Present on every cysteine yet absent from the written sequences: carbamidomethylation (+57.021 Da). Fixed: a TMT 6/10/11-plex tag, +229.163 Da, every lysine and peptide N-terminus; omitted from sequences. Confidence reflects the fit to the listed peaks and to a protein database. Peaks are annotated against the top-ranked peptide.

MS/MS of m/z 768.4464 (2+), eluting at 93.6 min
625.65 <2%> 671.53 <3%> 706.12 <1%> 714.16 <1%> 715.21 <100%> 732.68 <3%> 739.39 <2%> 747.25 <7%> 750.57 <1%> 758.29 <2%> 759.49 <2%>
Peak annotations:
- 759.49: prec-H2O(2+)
Ranking: {"SGALDVLQM[Oxidation]K": "60%", "another sequence or form": "40%"}
Neutral mass: 1534.878 Da

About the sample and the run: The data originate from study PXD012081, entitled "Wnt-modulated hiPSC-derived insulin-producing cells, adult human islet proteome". Species: Homo sapiens. Conditions of this sample: run type: fraction series; material: hiPSC-derived pancreatic endocrine cells and adult pancreatic islets (mixed in TMT pool); extract: basic pH reversed-phase peptide fraction. The peptides come from proteins digested with trypsin. Mass spectrometer Orbitrap Fusion, fragmentation CID. MS2 resolution: low (0.5 m/z tolerance).